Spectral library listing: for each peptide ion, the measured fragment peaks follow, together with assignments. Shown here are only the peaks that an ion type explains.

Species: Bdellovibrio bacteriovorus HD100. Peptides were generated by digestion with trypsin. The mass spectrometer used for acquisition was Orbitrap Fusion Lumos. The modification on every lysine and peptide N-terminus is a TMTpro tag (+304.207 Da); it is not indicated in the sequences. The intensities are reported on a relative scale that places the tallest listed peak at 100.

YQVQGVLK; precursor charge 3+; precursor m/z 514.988
moz=186.087 height=4 ion=int QG
moz=228.134 height=3 ion=int QV
moz=282.706 height=4 ion=y2++
moz=285.156 height=4 ion=int VQG
moz=305.214 height=10 ion=whole tag
moz=440.281 height=4 ion=a1
moz=451.319 height=73 ion=y1
moz=468.277 height=41 ion=b1
moz=564.403 height=68 ion=y2
moz=568.340 height=11 ion=a2
moz=596.335 height=100 ion=b2
moz=663.473 height=5 ion=y3
moz=667.408 height=9 ion=a3
moz=695.403 height=39 ion=b3
moz=720.492 height=24 ion=y4
moz=795.468 height=2 ion=a4
moz=823.462 height=10 ion=b4
moz=831.526 height=5 ion=y5-NH3
moz=848.550 height=1 ion=y5
moz=863.458 height=2 ion=b5-NH3
moz=880.483 height=27 ion=b5
moz=979.554 height=3 ion=b6
Probability correct: 99%

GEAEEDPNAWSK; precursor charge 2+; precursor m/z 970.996
moz=305.214 height=6 ion=whole tag
moz=451.320 height=23 ion=y1
moz=491.275 height=13 ion=b2
moz=538.351 height=31 ion=y2
moz=691.357 height=21 ion=b4
moz=724.431 height=23 ion=y3
moz=795.470 height=17 ion=y4
moz=820.401 height=16 ion=b5
moz=935.425 height=100 ion=b6
moz=961.995 height=16 ion=prec-H2O++
moz=1006.562 height=88 ion=y6
moz=1121.585 height=9 ion=y7
moz=1146.514 height=12 ion=b8
moz=1217.561 height=18 ion=b9
Probability correct: 99%

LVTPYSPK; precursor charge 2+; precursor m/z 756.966
moz=305.214 height=42 ion=whole tag
moz=390.302 height=20 ion=a1
moz=418.297 height=79 ion=b1
moz=451.318 height=43 ion=y1
moz=489.372 height=9 ion=a2
moz=517.366 height=57 ion=b2
moz=548.372 height=100 ion=y2
moz=590.418 height=6 ion=a3
moz=600.407 height=5 ion=b3-H2O
moz=618.413 height=69 ion=b3
moz=635.404 height=41 ion=y3
moz=850.536 height=7 ion=a5
moz=877.507 height=6 ion=y5-H2O
moz=878.529 height=15 ion=b5
moz=895.518 height=83 ion=y5
moz=965.560 height=24 ion=b6
moz=996.565 height=24 ion=y6
moz=1095.629 height=11 ion=y7
Probability correct: 99%